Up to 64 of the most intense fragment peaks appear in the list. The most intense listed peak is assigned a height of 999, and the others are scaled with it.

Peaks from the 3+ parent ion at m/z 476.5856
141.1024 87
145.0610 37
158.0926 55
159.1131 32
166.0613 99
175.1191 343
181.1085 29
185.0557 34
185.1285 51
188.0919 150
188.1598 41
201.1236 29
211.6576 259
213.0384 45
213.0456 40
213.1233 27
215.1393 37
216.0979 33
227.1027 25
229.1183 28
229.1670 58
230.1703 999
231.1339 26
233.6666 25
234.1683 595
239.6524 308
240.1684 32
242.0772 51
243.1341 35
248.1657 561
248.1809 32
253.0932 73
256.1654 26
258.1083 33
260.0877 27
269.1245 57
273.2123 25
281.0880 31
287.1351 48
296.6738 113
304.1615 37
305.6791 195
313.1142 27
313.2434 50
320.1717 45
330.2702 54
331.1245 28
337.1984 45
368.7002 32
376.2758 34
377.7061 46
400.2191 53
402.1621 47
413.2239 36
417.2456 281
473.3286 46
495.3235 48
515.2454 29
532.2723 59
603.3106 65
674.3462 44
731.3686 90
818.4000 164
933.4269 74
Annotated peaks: 175.12 is y(1) +R; 304.16 is y(2) +E; 417.25 is y(3) +L; 532.27 is y(4) +D; 603.31 is y(5) +A; 674.35 is y(6) +A; 731.37 is y(7) +G; 818.40 is y(8) +S; 933.43 is y(9) +D; 495.32 is b(2) +[+229.1629]-KH; 248.17 is b(2)++; 305.68 is b(3)++ +D; 377.71 is b(5)++ +SG; 413.22 is b(6)++ +A; 158.09 is y(1)-NH3; 287.14 is y(2)-NH3; 400.22 is y(3)-NH3; 515.25 is y(4)-NH3; 239.65 is b(2)-NH3++; 296.67 is b(3)-H2O++; 368.70 is b(5)-H2O++; 330.27 is a(1); 145.06 is internal-SG; 201.12 is internal-DL-CO; 215.14 is internal-LE-CO; 216.10 is internal-SGA; 229.12 is internal-DL; 242.08 is internal-DSG-H2O; 243.13 is internal-LE; 253.09 is internal-HD; 258.11 is internal-AAD; 260.09 is internal-DSG; 331.12 is internal-DSGA; 230.17 is whole tag
Match: [+229.1629]-KHDSGAADLER (confidence 85%) / K[+229.1629]HDSGAADLER (confidence 10%)
Modifications: a TMT 6/10/11-plex tag on the N-terminus; Elemental formula: C56[13C]4H99N18[15N]O21; Theoretical neutral mass: 1426.7367 Da; Matched intensity: 66%; Neutral mass: 1426.735 Da; Residues whose order the peaks leave open: K1-H2

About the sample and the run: The analysed material came from Mus musculus. Protease: trypsin. Measurements were performed with Q Exactive HF as the instrument.